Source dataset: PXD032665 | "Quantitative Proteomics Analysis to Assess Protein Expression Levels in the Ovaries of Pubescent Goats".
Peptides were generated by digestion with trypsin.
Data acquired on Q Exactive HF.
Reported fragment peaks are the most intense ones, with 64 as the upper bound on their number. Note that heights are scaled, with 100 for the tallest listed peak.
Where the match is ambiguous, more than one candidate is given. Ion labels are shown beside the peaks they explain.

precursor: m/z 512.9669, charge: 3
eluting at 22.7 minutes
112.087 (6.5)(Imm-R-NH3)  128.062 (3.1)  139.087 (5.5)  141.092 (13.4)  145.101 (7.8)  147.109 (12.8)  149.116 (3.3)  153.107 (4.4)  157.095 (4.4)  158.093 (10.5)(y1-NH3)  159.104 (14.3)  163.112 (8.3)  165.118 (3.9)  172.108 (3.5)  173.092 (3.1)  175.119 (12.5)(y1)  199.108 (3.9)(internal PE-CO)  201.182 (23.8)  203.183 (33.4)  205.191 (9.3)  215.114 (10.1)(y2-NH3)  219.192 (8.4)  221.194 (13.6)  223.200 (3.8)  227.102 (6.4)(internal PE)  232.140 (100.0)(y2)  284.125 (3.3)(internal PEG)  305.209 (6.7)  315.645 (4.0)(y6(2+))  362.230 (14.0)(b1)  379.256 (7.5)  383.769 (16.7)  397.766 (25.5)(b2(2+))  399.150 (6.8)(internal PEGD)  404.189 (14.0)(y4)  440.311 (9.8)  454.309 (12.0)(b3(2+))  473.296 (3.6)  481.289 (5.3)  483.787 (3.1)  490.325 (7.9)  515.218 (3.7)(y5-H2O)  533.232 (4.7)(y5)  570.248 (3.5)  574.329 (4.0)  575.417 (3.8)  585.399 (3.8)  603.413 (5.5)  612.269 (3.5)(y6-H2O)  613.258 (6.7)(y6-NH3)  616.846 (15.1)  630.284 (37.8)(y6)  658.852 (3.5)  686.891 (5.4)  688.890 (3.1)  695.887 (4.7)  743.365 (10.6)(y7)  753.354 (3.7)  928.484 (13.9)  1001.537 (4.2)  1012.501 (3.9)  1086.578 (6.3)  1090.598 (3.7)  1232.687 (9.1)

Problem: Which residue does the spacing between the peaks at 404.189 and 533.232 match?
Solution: With a residue mass of 129.043, glutamate (E) matches the gap of 129.043.

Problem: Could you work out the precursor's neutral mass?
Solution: Take the m/z, subtract 1.00728, multiply what remains by 3, and you get 1535.879 Da.

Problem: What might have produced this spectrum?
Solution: [iTRAQ8plex]-GK[iTRAQ8plex]LPEGDGR (99%)